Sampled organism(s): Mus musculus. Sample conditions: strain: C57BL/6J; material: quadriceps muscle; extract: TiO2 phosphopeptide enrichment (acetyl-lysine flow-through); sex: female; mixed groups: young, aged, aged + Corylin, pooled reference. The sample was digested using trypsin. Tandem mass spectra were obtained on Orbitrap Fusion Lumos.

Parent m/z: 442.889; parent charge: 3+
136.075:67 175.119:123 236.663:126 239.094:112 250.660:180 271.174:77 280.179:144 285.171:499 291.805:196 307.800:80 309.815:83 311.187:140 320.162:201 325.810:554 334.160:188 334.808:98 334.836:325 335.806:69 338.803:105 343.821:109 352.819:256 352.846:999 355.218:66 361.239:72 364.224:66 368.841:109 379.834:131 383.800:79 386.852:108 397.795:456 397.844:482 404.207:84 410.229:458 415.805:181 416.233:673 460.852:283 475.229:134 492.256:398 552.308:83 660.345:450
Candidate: [TMT6plex]-NRS[Phospho]PAPGYR, very strong
Modifications: a TMT 6/10/11-plex tag on the N-terminus and phosphorylation on S3
Monoisotopic mass: 1325.6444 Da
Backbone bonds with an ion: 4 of 8
Taxon: Mus musculus
Observed mass: 1325.645 Da
Residues the ladder does not order: N1-R2, P4-A5, P6-Y8
Fragment assignments:
ion	m/z
y1	175.119
y4	492.256
y6	660.345
b2++	250.660
b3++	334.160
y4-NH3	475.229
b3-H3PO4++	285.171
p-H3PO4+++	410.229
Imm-Y	136.075